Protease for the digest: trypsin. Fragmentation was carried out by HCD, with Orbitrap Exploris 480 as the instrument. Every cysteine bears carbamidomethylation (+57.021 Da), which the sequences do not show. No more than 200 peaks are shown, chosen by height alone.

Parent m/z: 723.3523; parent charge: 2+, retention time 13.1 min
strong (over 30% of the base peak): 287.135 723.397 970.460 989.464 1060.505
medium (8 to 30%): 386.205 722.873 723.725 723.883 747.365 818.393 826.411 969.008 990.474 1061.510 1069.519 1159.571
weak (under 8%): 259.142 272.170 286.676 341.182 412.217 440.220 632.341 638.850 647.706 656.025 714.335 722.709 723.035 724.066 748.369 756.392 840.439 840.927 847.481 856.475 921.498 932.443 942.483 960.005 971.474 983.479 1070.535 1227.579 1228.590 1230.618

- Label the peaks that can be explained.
  259.142 a(3), 287.135 b(3), 386.205 b(4), 440.220 b(5)-NH3, 632.341 y(6), 747.365 y(7), 748.369 y(7) M+1, 818.393 y(8), 932.443 y(9), 989.464 y(10), 990.474 y(10) M+1, 1060.505 y(11), 1061.510 y(11) M+1, 1159.571 y(12), 1230.618 y(13)

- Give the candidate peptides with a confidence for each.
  {"TNAVAGNADAADVTR": "99%"}